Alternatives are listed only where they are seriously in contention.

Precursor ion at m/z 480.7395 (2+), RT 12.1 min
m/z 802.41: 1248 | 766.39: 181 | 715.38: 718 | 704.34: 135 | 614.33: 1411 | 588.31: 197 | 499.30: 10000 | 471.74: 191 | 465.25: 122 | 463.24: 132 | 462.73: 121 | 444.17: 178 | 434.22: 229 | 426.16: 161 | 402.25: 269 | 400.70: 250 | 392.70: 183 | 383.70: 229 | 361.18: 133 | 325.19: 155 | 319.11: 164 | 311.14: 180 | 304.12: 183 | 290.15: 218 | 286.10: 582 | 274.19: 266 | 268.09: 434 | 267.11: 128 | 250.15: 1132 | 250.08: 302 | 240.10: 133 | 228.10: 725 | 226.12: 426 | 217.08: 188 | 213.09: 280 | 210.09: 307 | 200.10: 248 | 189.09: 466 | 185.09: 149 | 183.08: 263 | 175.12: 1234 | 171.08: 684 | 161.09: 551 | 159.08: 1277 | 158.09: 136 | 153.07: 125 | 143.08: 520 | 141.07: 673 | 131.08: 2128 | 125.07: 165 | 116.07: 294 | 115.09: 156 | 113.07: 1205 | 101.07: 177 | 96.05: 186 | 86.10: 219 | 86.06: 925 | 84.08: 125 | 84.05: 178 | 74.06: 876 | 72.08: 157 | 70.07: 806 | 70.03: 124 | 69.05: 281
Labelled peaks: {"y1 +R": 175.12, "y2 +V": 274.19, "y3 +Q": 402.25, "y4 +P": 499.30, "y4^2+": 250.15, "y5 +D": 614.33, "y6 +T": 715.38, "y7 +S": 802.41, "b2 +GT": 159.08, "y1-NH3": 158.09, "y7-H2O^2+": 392.70, "b2-H2O": 141.07, "b3-H2O": 228.10, "b5-H2O": 444.17, "a2": 131.08, "p-H2O^2+": 471.74, "int TS-CO": 161.09, "int TS-H2O": 171.08, "int DP-CO": 185.09, "int TS": 189.09, "int DP": 213.09, "int TD": 217.08, "int PQ": 226.12, "int STD-H2O": 286.10, "int STD": 304.12, "int PQV": 325.19, "P immonium": 70.07, "V immonium": 72.08, "T immonium": 74.06, "Q-NH3 immonium": 84.05, "Q immonium": 101.07}
Peptide: GTSTDPQVR
P(correct): 0.99
Mods: none; Calculated mass: 959.4672 Da; Precursor error: -2.9 ppm; Matched intensity: 76%; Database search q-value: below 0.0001; Neutral mass: 959.464 Da; Residues whose order the peaks leave open: G1-T2

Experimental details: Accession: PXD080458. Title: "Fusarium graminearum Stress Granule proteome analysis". This one is from Fusarium graminearum. Conditions of this sample: extract: stress granule-enriched fraction. Proteolytic enzyme: trypsin. Recorded on Q Exactive.